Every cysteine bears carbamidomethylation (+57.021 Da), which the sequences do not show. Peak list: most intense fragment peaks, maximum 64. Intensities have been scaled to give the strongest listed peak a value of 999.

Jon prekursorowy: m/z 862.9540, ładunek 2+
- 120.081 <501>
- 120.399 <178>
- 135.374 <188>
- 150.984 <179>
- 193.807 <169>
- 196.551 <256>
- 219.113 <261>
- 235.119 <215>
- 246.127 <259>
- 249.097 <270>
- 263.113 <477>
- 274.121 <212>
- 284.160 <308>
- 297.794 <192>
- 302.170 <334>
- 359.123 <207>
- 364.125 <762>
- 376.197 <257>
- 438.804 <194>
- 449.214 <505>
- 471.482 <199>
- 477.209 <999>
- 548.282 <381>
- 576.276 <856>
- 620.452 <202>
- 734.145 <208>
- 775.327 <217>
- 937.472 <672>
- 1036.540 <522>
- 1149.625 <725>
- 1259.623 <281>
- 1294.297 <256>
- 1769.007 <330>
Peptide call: (-17.03)-QHDIVIVGYSPLGTSR, probability 90%
Formula: C77H121N21O24 | Theoretical neutral mass: 1723.8893 Da | Precursor mass error: +2.4 ppm | Backbone bonds with an ion: 7 of 15 | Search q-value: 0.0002 | From protein: NADP-dependent oxidoreductase domain-containing protein (LOC115595426, A0A671V8K8)
Ions assigned:
| m/z | ion |
|---|---|
| 937.47 | y9 |
| 1036.54 | y10 |
| 1149.63 | y11 |
| 249.10 | b2 |
| 364.13 | b3 |
| 477.21 | b4 |
| 576.28 | b5 |
| 548.28 | b10^2 |
| 449.21 | a4 |

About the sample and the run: Sample origin: Sparus aurata. Proteins were subjected to digestion with trypsin. The data come from Q Exactive.